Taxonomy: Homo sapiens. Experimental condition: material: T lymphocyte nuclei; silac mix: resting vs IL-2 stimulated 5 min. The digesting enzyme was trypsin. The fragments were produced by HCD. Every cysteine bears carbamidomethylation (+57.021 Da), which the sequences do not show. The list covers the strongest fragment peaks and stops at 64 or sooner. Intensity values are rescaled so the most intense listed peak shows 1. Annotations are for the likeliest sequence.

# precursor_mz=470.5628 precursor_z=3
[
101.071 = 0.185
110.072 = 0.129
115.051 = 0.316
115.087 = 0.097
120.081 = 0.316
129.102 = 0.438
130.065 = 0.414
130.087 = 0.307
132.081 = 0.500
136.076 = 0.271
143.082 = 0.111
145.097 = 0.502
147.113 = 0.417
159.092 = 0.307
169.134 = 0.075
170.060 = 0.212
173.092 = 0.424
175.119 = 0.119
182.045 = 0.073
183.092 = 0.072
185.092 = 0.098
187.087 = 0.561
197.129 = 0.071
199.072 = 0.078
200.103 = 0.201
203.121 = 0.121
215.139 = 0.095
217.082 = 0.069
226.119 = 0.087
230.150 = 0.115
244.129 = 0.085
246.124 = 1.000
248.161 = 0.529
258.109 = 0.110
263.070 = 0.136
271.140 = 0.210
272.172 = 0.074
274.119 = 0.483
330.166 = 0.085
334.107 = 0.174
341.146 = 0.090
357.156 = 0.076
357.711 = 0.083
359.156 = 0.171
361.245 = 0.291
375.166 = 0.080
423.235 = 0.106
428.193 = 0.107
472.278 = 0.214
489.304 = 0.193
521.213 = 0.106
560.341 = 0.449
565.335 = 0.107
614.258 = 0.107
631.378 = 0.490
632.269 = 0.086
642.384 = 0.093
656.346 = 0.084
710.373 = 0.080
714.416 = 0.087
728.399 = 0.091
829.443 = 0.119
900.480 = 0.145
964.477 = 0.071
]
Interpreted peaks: y1 +K 147.113 | y2 +T 248.161 | y3 +I 361.245 | y4 +Q 489.304 | y5 +A 560.341 | y6 +A 631.378 | y9 +ADM(ox) 964.477 | b2 +SW 274.119 | b3 +T 375.166 | b6 +AAD 632.269 | y1-H2O 129.102 | y1-NH3 130.087 | y2-H2O 230.150 | y4-NH3 472.278 | y7-CH4SO 714.416 | y8-CH4SO 829.443 | y9-CH4SO 900.480 | b3-H2O 357.156 | b4-H2O 428.193 | b6-H2O 614.258 | a2 246.124 | internal-AA-CO 115.087 | internal-AA 143.082 | internal-TA-CO 145.097 | internal-TA 173.092 | internal-IT-H2O 197.129 | internal-AQ 200.103 | internal-IT 215.139 | internal-TAA-H2O 226.119 | internal-TAA 244.129 | internal-AAD 258.109 | internal-DM(ox) 263.070 | internal-AAQ 271.140 | internal-ADM(ox) 334.107 | internal-TAAD 359.156 | Q immonium 101.071 | W immonium 159.092
Top candidate: SWTAADM(ox)AAQITK (99%)
Chemical formula: C60H96N16O21S
Matched intensity: 66%
Observed mass: 1408.667 Da
Order not shown by the fragments: S1-W2, A5-D6